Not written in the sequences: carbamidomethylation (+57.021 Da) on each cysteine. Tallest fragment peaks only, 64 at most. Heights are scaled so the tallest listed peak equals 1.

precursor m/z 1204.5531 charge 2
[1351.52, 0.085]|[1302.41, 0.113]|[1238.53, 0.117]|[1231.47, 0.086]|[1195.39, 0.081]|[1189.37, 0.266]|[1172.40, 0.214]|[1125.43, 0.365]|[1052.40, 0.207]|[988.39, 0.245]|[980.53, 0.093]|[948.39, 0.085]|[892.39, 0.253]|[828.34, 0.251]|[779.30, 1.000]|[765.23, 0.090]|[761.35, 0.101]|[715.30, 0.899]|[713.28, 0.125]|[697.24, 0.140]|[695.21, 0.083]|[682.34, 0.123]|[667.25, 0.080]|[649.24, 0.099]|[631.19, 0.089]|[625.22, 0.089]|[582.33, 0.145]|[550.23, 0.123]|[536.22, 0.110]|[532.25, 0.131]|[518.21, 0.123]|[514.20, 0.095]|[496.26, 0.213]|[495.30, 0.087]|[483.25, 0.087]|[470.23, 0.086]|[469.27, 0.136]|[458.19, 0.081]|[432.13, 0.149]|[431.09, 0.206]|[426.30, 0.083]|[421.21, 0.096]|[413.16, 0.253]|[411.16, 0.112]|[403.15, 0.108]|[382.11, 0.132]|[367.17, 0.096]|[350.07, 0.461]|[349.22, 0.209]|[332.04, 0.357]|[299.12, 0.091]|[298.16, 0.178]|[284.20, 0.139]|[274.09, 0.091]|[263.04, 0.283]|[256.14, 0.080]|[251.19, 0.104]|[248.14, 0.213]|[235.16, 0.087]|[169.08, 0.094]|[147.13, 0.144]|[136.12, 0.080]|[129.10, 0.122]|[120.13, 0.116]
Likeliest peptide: FDSVSMYYLLHCLPGEM[+15.9949]TTK (very strong)
Modifications: oxidation on M17
Precursor error: +0.8 ppm
Explained intensity: 47%
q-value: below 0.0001
Precursor neutral mass: 2407.092 Da
Marked peaks: 779.30: y(7); 350.07: b(3); 332.04: b(3)-H2O; 263.04: b(2); 1189.37: y(10); 892.39: y(8); 248.14: y(2); 496.26: y(4); 349.22: y(3); 1052.40: y(9); 431.09: b(4)-H2O; 147.13: y(1); 682.34: y(6); 518.21: b(5)-H2O; 129.10: y(1)-H2O; 536.22: b(5); 761.35: y(7)-H2O; 649.24: b(6)-H2O; 421.21: a(4); 980.53: y(16)²⁺; 625.22: y(5); 235.16: a(2); 1195.39: precursor-H2O²⁺; 136.12: Y immonium; 667.25: b(6)

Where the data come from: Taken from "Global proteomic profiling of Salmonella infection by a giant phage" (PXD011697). organism=Salmonella phage SPN3US. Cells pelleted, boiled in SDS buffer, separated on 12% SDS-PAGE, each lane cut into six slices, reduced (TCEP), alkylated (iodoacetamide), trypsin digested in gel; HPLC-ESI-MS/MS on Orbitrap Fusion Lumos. The sample: material: cells; medium: M9CA medium with glucose. Proteins were cut into peptides with trypsin. Acquisition was done on Orbitrap Fusion Lumos. Low-resolution MS/MS; allow 0.5 m/z on fragment masses.